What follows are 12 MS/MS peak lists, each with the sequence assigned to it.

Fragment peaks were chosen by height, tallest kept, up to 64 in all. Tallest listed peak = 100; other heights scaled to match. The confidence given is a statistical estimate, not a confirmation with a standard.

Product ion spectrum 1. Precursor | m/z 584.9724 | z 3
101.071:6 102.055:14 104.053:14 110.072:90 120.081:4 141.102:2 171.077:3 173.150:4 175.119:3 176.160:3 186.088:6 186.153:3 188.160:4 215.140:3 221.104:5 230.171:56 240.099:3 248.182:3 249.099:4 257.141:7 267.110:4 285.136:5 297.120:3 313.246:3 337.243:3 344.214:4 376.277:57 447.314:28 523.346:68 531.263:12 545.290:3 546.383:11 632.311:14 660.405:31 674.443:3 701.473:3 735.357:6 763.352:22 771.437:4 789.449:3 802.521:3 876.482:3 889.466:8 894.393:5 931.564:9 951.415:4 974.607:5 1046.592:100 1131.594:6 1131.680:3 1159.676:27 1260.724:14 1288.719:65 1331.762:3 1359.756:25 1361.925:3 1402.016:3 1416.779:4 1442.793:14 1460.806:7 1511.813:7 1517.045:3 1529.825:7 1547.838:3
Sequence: [TMT6plex]-EGDTMMGQQVAK[TMT6plex]
Probability correct: 99%
Protein: Prostaglandin reductase 1 (PTGR1, Q14914)
Explained peaks: 376.277 y1 +K[TMT6plex] | 447.314 y2 +A | 546.383 y3 +V | 674.443 y4 +Q | 531.263 b3 +[TMT6plex]-EGD | 632.311 b4 +T | 763.352 b5 +M | 894.393 b6 +M | 951.415 b7 +G | 735.357 a5 | 101.071 imm Q | 102.055 imm E | 104.053 imm M | 230.171 whole tag

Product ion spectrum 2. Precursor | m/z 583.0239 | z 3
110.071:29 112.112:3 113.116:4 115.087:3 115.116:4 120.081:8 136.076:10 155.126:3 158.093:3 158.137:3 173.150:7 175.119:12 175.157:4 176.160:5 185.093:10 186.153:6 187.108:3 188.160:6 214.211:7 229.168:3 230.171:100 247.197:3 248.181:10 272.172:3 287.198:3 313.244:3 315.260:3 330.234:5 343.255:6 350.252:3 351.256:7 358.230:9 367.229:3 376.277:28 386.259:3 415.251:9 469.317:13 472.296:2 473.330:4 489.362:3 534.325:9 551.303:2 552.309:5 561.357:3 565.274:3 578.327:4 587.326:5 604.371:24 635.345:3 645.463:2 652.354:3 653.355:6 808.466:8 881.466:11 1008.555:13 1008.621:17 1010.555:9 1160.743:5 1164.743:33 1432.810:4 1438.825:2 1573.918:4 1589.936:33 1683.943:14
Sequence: [TMT6plex]-IEDIK[TMT6plex]EANK[TMT6plex]
Probability correct: 90%
Protein: RUN and FYVE domain-containing protein 2 (RUFY2, Q8WXA3)
Explained peaks: 376.277 y1 +K[TMT6plex] | 561.357 y3 +AN | 1160.743 y6 +IK[TMT6plex]E | 343.255 b1 +[TMT6plex]-I | 472.296 b2 +E | 587.326 b3 +D | 315.260 a1 | 230.171 whole tag

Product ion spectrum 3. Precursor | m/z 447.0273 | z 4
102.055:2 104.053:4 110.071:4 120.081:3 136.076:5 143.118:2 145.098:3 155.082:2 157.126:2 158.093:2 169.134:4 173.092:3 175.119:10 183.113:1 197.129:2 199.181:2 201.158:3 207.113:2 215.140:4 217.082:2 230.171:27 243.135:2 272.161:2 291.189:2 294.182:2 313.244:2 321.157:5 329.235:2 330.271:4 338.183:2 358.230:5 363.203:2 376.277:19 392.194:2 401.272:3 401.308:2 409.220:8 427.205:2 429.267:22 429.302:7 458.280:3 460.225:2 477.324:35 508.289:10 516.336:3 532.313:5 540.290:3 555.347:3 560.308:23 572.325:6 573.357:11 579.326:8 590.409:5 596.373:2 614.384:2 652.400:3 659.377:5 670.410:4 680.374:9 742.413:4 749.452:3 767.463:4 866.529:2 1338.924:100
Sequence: [TMT6plex]-QAFDFLK[TMT6plex]TK[TMT6plex]
Probability correct: 95%
Protein: Schlafen family member 13 (SLFN13, Q68D06)
Explained peaks: 376.277 y1 +K[TMT6plex] | 477.324 y2 +T | 358.230 b1 +[TMT6plex]-Q | 429.267 b2 +A | 596.373 y6-H2O^2 | 670.410 y7-NH3^2 | 401.272 a2 | 120.081 imm F | 230.171 whole tag

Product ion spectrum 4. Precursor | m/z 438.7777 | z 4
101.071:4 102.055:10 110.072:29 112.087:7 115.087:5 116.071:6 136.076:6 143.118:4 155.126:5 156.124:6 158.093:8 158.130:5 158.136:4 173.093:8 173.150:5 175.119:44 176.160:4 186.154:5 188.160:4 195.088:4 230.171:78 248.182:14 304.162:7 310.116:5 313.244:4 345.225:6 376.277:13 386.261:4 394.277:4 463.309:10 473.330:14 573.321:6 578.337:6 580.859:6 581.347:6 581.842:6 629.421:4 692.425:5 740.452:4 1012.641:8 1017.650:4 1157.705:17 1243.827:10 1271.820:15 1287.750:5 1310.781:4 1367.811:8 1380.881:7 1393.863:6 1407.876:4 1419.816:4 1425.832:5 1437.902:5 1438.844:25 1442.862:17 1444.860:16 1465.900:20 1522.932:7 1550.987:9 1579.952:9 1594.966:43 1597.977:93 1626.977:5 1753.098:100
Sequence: [TMT6plex]-YYK[TMT6plex]K[TMT6plex]HGIR
Probability correct: 85%
Protein: Aconitate hydratase, mitochondrial (ACO2, Q99798)
Explained peaks: 175.119 y1 +R | 345.225 y3 +GI | 1407.876 b5 | 158.093 y1-NH3 | 110.072 imm H | 112.087 imm R-NH3 | 136.076 imm Y | 230.171 whole tag

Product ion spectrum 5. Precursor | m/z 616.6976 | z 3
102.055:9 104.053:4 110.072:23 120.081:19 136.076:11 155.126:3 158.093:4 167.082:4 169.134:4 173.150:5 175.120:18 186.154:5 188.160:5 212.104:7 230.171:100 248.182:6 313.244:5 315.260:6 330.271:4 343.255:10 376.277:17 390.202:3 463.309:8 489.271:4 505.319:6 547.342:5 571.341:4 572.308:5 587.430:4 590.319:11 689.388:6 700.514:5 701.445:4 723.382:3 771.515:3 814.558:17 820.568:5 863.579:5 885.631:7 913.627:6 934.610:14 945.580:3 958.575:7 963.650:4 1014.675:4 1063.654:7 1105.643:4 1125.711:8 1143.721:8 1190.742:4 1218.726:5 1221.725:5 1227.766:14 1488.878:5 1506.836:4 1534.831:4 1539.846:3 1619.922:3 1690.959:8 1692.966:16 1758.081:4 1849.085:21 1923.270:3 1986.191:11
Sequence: [TMT6plex]-LYK[TMT6plex]VYTFNSVR
Probability correct: 90%
Explained peaks: 175.120 y1 +R | 723.382 y6 | 343.255 b1 +[TMT6plex]-L | 863.579 b3 +YK[TMT6plex] | 1125.711 b5 +VY | 158.093 y1-NH3 | 315.260 a1 | 120.081 imm F | 136.076 imm Y | 230.171 whole tag

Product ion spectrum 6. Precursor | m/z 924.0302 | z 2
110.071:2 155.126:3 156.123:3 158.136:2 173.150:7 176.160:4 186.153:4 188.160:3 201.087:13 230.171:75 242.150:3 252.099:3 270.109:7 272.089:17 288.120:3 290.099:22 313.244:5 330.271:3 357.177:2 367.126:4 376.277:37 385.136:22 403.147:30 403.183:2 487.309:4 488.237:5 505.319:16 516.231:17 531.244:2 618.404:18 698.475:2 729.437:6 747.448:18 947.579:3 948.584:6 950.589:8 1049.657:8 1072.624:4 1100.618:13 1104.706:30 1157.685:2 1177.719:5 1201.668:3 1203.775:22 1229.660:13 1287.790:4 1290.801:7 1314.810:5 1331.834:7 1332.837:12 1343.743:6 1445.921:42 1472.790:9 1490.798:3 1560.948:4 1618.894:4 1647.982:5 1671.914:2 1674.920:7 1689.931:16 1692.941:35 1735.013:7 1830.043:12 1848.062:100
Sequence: [Acetyl]-ASSDIQVK[TMT6plex]ELEK[TMT6plex]
Probability correct: 99%
Protein: Stathmin (STMN1, P16949)
Explained peaks: 376.277 y1 +K[TMT6plex] | 505.319 y2 +E | 618.404 y3 +L | 747.448 y4 +E | 1104.706 y5 +K[TMT6plex] | 1203.775 y6 +V | 1331.834 y7 +Q | 201.087 b2 +[Acetyl]-AS | 288.120 b3 +S | 403.147 b4 +D | 516.231 b5 +I | 1100.618 b8 +QVK[TMT6plex] | 1229.660 b9 +E | 487.309 y2-H2O | 729.437 y4-H2O | 1314.810 y7-NH3 | 270.109 b3-H2O | 385.136 b4-H2O | 488.237 a5 | 1072.624 a8 | 1201.668 a9 | 272.089 internal-SSD-H2O | 290.099 internal-SSD | 357.177 internal-DIQ | 403.183 internal-SSDI | 698.475 internal-IQVK[TMT6plex] | 230.171 whole tag

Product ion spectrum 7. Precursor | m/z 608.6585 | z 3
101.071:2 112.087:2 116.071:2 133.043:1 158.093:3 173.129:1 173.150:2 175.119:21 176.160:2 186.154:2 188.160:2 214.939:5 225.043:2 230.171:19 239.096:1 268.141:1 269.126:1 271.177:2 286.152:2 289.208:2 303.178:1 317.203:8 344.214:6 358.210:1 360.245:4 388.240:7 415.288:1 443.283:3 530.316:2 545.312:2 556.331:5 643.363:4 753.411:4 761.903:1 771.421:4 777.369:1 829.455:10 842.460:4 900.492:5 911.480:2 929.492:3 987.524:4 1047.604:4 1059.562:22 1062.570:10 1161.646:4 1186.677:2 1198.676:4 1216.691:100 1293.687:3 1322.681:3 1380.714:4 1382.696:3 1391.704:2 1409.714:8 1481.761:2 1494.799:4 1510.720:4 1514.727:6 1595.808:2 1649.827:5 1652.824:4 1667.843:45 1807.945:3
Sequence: [TMT6plex]-NVSC[Carbamidomethyl]K[TMT6plex]NC[Carbamidomethyl]SIQR
Probability correct: 90%
Protein: Histone-lysine N-methyltransferase EZH2 (EZH2, Q15910)
Explained peaks: 175.119 y1 +R | 303.178 y2 +Q | 777.369 y6 | 344.214 b1 +[TMT6plex]-N | 443.283 b2 +V | 530.316 b3 +S | 1047.604 b5 +C[Carbamidomethyl]K[TMT6plex] | 1161.646 b6 +N | 158.093 y1-NH3 | 286.152 y2-NH3 | 415.288 a2 | 101.071 imm Q | 112.087 imm R-NH3 | 133.043 imm C(cam) | 230.171 whole tag

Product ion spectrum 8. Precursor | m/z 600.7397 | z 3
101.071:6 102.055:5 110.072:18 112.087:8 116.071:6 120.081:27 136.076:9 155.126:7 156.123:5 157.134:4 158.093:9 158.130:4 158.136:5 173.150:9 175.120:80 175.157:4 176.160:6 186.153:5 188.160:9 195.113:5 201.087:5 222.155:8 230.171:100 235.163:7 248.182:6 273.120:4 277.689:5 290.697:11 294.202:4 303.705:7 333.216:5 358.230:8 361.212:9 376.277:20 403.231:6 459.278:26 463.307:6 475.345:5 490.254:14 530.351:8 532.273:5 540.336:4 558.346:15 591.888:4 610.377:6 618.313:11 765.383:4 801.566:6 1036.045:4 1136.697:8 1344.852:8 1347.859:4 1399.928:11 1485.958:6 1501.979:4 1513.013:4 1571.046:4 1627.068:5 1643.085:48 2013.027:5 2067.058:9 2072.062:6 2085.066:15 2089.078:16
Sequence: [TMT6plex]-NK[TMT6plex]K[TMT6plex]LVELLR
Probability correct: 90%
Protein: Lon protease homolog, mitochondrial (LONP1, P36776)
Explained peaks: 175.120 y1 +R | 1399.928 b6 | 1513.013 b7 +L | 158.093 y1-NH3 | 102.055 imm E | 112.087 imm R-NH3 | 230.171 whole tag

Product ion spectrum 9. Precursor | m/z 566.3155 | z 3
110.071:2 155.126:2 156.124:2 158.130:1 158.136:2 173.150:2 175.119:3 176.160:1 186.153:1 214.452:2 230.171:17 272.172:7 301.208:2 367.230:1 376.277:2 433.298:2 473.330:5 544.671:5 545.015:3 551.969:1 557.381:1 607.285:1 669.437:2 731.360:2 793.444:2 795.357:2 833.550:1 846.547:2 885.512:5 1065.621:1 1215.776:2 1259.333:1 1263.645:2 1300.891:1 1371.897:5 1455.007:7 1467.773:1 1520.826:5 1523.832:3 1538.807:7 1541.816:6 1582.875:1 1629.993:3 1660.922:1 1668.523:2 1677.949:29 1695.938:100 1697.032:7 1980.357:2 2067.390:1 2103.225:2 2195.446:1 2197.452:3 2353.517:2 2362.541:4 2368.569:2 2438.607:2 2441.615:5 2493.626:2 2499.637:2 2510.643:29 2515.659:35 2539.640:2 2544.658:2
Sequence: [TMT6plex]-LC[Carbamidomethyl]EK[TMT6plex]C[Carbamidomethyl]DGK[TMT6plex]
Probability correct: 90%
Protein: PHD finger-like domain-containing protein 5A (PHF5A, Q7RTV0)
Explained peaks: 376.277 y1 +K[TMT6plex] | 433.298 y2 +G | 1065.621 y5 +K[TMT6plex]C[Carbamidomethyl]D | 230.171 whole tag

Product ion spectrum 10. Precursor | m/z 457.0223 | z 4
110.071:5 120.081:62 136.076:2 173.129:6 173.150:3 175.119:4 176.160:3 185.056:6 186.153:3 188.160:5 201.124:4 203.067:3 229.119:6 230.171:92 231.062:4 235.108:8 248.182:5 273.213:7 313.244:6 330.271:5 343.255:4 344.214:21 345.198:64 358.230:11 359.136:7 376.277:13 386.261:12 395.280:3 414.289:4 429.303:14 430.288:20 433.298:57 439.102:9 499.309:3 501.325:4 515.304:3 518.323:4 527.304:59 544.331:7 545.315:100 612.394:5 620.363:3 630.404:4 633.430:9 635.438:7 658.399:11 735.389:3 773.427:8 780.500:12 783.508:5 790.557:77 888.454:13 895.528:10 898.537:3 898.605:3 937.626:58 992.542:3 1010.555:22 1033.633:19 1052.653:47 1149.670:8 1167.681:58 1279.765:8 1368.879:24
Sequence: [TMT6plex]-DLSLDDFK[TMT6plex]GK[TMT6plex]
Probability correct: 99%
Protein: Thioredoxin-dependent peroxide reductase, mitochondrial (PRDX3, P30048)
Explained peaks: 376.277 y1 +K[TMT6plex] | 433.298 y2 +G | 790.557 y3 +K[TMT6plex] | 937.626 y4 +F | 1052.653 y5 +D | 1167.681 y6 +D | 345.198 b1 +[TMT6plex]-D | 545.315 b3 +LS | 658.399 b4 +L | 773.427 b5 +D | 888.454 b6 +D | 1149.670 y6-H2O | 527.304 b3-H2O | 430.288 a2 | 630.404 a4 | 173.129 internal-LS-CO | 201.124 internal-LS | 203.067 internal-DD-CO | 229.119 internal-LD | 231.062 internal-DD | 620.363 internal-DFK[TMT6plex] | 735.389 internal-DDFK[TMT6plex] | 120.081 imm F | 230.171 whole tag

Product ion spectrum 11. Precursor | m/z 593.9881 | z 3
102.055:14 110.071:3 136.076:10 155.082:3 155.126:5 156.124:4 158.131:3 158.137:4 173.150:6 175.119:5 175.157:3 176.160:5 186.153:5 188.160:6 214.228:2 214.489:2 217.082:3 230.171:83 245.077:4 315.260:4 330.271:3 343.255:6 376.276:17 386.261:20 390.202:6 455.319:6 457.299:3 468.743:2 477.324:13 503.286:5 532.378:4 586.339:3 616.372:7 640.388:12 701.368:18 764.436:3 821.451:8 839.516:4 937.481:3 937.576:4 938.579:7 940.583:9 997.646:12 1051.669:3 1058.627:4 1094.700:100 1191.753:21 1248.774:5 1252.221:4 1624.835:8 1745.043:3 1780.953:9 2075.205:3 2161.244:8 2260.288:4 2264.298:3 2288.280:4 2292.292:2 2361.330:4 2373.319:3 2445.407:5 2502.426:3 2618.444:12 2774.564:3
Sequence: [TMT6plex]-C[Carbamidomethyl]LILDDC[Carbamidomethyl]EK[TMT6plex]R
Probability correct: 90%
Protein: ZZ-type zinc finger-containing protein 3 (ZZZ3, Q8IYH5)
Explained peaks: 175.119 y1 +R | 532.378 y2 +K[TMT6plex] | 821.451 y4 +C[Carbamidomethyl]E | 468.743 y5^2 +D | 390.202 b1 +[TMT6plex]-C[Carbamidomethyl] | 503.286 b2 +L | 616.372 b3 +I | 102.055 imm E | 230.171 whole tag

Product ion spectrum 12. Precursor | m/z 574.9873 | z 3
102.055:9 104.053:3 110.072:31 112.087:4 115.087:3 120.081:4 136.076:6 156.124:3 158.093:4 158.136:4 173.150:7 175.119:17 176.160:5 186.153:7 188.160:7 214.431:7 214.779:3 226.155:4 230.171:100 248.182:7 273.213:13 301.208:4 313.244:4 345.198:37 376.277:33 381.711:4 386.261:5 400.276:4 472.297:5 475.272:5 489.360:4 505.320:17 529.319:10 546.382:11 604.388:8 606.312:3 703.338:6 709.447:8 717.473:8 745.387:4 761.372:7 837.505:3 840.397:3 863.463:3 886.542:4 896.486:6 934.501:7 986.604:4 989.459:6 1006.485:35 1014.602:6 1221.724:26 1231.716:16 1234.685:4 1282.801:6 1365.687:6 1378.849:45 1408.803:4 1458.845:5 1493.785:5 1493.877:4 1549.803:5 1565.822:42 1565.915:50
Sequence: [TMT6plex]-ASSMREDLVEK[TMT6plex]
Probability correct: 99%
Protein: Pericentriolar material 1 protein (PCM1, Q15154)
Explained peaks: 376.277 y1 +K[TMT6plex] | 505.320 y2 +E | 604.388 y3 +V | 717.473 y4 +L | 301.208 b1 +[TMT6plex]-A | 475.272 b3 +SS | 606.312 b4 +M | 381.711 b5^2 +R | 1006.485 b7 +ED | 745.387 b5-NH3 | 989.459 b7-NH3 | 273.213 a1 | 102.055 imm E | 104.053 imm M | 112.087 imm R-NH3 | 230.171 whole tag

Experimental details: The analysed material came from Homo sapiens. Digestion protease: trypsin. Instrument of acquisition: Q Exactive HF-X. The software merged each recognised isotope cluster into one peak at charge 1.